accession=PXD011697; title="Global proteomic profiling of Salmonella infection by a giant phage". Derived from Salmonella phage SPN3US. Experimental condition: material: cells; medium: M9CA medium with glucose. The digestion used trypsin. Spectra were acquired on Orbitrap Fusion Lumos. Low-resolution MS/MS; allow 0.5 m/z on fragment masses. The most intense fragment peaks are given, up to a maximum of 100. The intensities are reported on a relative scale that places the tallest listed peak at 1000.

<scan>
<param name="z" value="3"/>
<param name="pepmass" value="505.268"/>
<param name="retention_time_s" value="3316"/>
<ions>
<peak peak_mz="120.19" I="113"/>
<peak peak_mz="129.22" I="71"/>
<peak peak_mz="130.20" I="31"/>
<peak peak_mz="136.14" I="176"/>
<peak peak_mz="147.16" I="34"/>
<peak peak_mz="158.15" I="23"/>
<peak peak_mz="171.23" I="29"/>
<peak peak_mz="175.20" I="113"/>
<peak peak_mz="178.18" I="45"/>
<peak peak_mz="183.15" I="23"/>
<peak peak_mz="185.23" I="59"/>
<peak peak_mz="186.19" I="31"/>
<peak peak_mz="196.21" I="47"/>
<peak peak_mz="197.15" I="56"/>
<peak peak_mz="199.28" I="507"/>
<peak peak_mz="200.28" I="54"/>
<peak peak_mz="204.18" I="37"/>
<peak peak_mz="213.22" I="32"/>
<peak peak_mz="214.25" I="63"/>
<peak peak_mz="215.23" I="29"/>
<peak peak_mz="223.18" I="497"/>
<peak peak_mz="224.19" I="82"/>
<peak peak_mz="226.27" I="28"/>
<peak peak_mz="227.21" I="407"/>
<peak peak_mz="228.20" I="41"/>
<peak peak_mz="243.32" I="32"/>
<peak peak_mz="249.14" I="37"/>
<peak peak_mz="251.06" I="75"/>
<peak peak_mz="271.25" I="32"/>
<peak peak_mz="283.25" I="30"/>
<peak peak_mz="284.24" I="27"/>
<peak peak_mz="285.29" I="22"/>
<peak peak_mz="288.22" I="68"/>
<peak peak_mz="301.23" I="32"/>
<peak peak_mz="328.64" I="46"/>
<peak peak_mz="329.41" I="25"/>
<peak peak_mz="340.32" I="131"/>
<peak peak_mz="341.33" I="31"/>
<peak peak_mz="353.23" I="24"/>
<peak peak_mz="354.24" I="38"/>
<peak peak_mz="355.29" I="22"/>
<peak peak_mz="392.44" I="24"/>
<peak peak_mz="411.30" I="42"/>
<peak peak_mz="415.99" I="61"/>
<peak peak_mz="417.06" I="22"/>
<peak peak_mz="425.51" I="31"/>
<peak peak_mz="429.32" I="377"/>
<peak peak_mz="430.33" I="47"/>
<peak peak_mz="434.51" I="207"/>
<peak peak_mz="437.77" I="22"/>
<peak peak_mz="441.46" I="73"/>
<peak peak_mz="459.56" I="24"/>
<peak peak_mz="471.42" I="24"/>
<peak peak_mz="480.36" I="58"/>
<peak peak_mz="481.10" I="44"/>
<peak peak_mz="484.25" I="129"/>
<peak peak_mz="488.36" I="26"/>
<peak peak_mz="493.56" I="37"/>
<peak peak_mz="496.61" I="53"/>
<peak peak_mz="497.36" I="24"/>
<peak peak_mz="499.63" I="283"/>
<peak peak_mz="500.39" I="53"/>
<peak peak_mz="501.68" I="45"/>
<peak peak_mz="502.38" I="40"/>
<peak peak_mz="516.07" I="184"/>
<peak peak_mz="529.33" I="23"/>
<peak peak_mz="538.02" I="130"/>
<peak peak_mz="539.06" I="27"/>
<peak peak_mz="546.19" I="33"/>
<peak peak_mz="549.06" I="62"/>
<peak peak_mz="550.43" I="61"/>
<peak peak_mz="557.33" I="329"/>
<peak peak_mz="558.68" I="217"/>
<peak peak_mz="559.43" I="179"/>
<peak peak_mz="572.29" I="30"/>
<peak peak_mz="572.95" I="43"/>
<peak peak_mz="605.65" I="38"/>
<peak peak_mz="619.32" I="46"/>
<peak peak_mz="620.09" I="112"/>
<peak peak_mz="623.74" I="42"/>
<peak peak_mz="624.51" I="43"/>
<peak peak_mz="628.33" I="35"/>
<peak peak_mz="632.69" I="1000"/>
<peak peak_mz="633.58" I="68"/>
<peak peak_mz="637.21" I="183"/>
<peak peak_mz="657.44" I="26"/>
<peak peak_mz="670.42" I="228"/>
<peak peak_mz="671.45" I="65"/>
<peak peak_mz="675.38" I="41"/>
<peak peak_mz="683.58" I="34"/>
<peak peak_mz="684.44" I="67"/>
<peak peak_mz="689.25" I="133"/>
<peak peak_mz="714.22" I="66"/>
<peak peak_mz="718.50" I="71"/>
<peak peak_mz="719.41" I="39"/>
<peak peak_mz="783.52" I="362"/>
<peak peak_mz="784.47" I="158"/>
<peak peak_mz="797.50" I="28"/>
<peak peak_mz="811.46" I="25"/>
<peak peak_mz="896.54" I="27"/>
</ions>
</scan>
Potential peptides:
1) SYFNQRPAYVLR - secure
Mods: none; Precursor neutral mass: 1512.782 Da; Stretches of unproven order: S1-Y2, N4-R6, P7-V10
Peaks accounted for: 120.19 [immonium F]; 136.14 [immonium Y]; 175.20 [y(1)]; 223.18 [a(2)]; 251.06 [b(2)]; 288.22 [y(2)]; 484.25 [a(4)]; 499.63 [parent-H2O+++]; 558.68 [y(9)++]; 632.69 [y(10)++]; 670.42 [b(11)++]; 718.50 [y(6)]; 719.41 [y(6) 13C]